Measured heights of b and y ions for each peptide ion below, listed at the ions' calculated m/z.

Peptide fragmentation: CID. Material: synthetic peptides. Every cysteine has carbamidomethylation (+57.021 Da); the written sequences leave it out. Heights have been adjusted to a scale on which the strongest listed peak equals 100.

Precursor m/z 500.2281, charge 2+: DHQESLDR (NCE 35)
175.119 <15.7> y1
245.635 <0.9> y4^2
253.093 <73.6> b2
290.146 <4.5> y2
299.117 <0.5> b5^2
310.156 <1.8> y5^2
374.185 <6.1> y6^2
381.152 <22.0> b3
413.172 <4.2> b7^2
442.715 <100.0> y7^2
490.262 <53.0> y4
510.194 <7.7> b4
597.226 <3.6> b5
619.305 <45.0> y5
710.310 <2.5> b6
747.363 <88.8> y6
825.337 <20.8> b7

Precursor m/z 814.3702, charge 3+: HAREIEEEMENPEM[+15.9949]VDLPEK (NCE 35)
243.650 <0.3> y4^2
247.627 <1.7> b4^2
276.155 <0.9> y2
301.163 <1.8> y5^2
304.169 <0.9> b5^2
365.204 <1.5> b3
373.208 <23.1> y3
424.215 <0.8> y7^2
433.212 <4.4> b7^2
486.292 <17.0> y4
494.247 <1.6> b4
497.733 <16.1> b8^2
537.263 <10.6> y9^2
563.253 <4.7> b9^2
601.319 <10.6> y5
607.331 <4.9> b5
627.775 <18.9> b10^2
658.806 <5.4> y11^2
684.796 <47.9> b11^2
700.388 <10.6> y6
724.326 <14.1> y12^2
733.322 <14.4> b12^2
736.374 <11.1> b6
788.847 <25.8> y13^2
797.844 <100.0> b13^2
847.423 <4.2> y7
853.368 <1.1> y14^2
865.416 <2.9> b7
871.361 <3.0> b14^2
917.890 <1.9> y15^2
974.432 <3.8> y16^2
976.466 <3.6> y8
978.409 <14.5> b16^2
994.459 <6.1> b8
1073.518 <23.0> y9
1117.004 <1.7> y18^2
1125.499 <3.5> b9
1147.999 <0.7> b19^2
1152.522 <2.1> y19^2
1187.561 <8.1> y10
1254.542 <4.5> b10
1316.604 <2.3> y11
1465.638 <0.8> b12

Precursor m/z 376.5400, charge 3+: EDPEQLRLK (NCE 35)
147.113 <1.1> y1
208.653 <3.4> y3^2
245.077 <1.3> b2
260.197 <2.0> y2
265.195 <12.8> y4^2
329.224 <21.7> y5^2
342.130 <0.5> b3
393.745 <16.7> y6^2
416.298 <0.3> y3
434.712 <1.2> b7^2
442.272 <100.0> y7^2
471.172 <2.3> b4
491.254 <0.5> b8^2
499.785 <1.1> y8^2
529.382 <0.2> y4
599.231 <0.1> b5
657.441 <0.1> y5
868.416 <0.3> b7

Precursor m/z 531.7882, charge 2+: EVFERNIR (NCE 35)
175.119 <16.5> y1
229.118 <6.6> b2
279.677 <40.9> y4^2
288.203 <9.1> y2
331.169 <0.8> b5^2
344.198 <2.5> y5^2
376.187 <1.5> b3
388.190 <1.6> b6^2
402.246 <15.7> y3
417.733 <11.6> y6^2
444.732 <0.9> b7^2
467.267 <100.0> y7^2
505.229 <4.0> b4
558.347 <7.6> y4
661.330 <5.5> b5
687.390 <2.1> y5
775.373 <13.6> b6
834.458 <5.3> y6
888.457 <23.4> b7
933.526 <0.4> y7

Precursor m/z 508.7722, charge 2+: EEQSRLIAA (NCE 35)
161.092 <24.4> y2
259.092 <2.8> b2
272.184 <0.5> y5^2
274.176 <4.6> y3
372.188 <5.6> b6^2
379.730 <3.2> y7^2
387.151 <5.2> b3
387.260 <5.2> y4
428.730 <14.4> b7^2
444.251 <4.7> y8^2
464.248 <100.0> b8^2
543.361 <1.5> y5
630.284 <8.2> b5
630.393 <8.2> y6
743.368 <5.9> b6
758.452 <7.3> y7
856.452 <42.0> b7
887.495 <0.5> y8
927.489 <1.6> b8

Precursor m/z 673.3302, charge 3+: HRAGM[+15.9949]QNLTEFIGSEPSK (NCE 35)
234.145 <4.0> y2
274.140 <1.5> y5^2
285.134 <1.6> b5^2
294.167 <4.2> b2
331.198 <13.5> y3
349.164 <3.3> b6^2
359.193 <1.0> y7^2
365.204 <2.4> b3
406.185 <18.1> b7^2
422.226 <2.5> b4
460.240 <6.4> y4
462.727 <44.0> b8^2
497.248 <2.1> y9^2
513.251 <33.0> b9^2
547.272 <18.8> y5
569.261 <14.4> b5
577.772 <65.0> b10^2
604.294 <81.1> y6
604.314 <81.1> y11^2
651.306 <100.0> b11^2
661.335 <55.5> y12^2
697.320 <5.4> b6
707.848 <83.4> b12^2
717.378 <39.6> y7
725.365 <4.5> y13^2
736.359 <23.4> b13^2
798.882 <4.9> y14^2
811.363 <10.0> b7
827.393 <8.3> y15^2
844.396 <36.3> b15^2
862.912 <6.8> y16^2
864.446 <42.2> y8
892.923 <6.2> b16^2
924.447 <8.5> b8
936.439 <10.3> b17^2
940.962 <3.4> y17^2
993.489 <28.9> y9
1025.495 <1.5> b9
1094.536 <36.9> y10
1154.537 <1.9> b10
1207.620 <4.1> y11
1301.606 <0.8> b11
1321.663 <1.3> y12
1449.722 <0.4> y13
1558.743 <0.1> b14

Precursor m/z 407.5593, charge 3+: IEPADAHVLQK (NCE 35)
138.089 <0.1> y2^2
147.113 <0.4> y1
243.134 <17.6> b2
244.166 <2.0> y4^2
275.171 <0.1> y2
312.695 <0.2> y5^2
340.187 <0.1> b3
348.214 <6.6> y6^2
367.677 <0.2> b7^2
388.255 <1.1> y3
405.727 <0.1> y7^2
411.224 <0.1> b4
417.211 <0.2> b8^2
441.246 <0.4> y8^2
487.324 <0.4> y4
489.772 <100.0> y9^2
526.251 <1.6> b5
554.293 <1.6> y10^2
597.288 <0.1> b6
624.383 <0.2> y5
695.420 <0.1> y6
734.347 <0.1> b7
810.447 <0.3> y7
833.415 <0.1> b8
881.484 <0.1> y8
946.499 <0.1> b9